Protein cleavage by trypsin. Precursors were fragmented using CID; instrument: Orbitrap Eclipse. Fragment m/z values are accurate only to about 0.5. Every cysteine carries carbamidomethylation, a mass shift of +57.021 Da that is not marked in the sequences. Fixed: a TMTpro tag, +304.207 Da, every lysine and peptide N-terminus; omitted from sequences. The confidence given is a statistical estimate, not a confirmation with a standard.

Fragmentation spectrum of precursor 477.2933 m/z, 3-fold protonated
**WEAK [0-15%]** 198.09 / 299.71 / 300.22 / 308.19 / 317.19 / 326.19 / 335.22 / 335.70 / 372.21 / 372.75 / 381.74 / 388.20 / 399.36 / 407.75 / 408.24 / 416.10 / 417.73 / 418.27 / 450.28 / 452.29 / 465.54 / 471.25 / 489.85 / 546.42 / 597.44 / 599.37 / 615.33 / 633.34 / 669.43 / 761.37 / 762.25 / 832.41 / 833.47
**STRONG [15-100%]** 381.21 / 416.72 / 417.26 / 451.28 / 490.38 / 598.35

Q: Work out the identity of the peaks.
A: 451.28 y1 +K | 598.35 y2 +F | 299.71 y2 2+ | 669.43 y3 +A | 335.22 y3 2+ | 399.36 y4 2+ +Q | 418.27 b1 +I | 546.42 b3 +AG | 633.34 b4 +S | 317.19 b4 2+ | 761.37 b5 +Q | 381.21 b5 2+ | 832.41 b6 +A | 416.72 b6 2+ | 490.38 b7 2+ +F | 372.21 b5-H2O 2+ | 407.75 b6-H2O 2+ | 452.29 y1 iso1 | 599.37 y2 iso1 | 762.25 b5 iso1 | 833.47 b6 iso1

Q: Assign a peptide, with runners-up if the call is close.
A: IAGSQAFK, probability 99%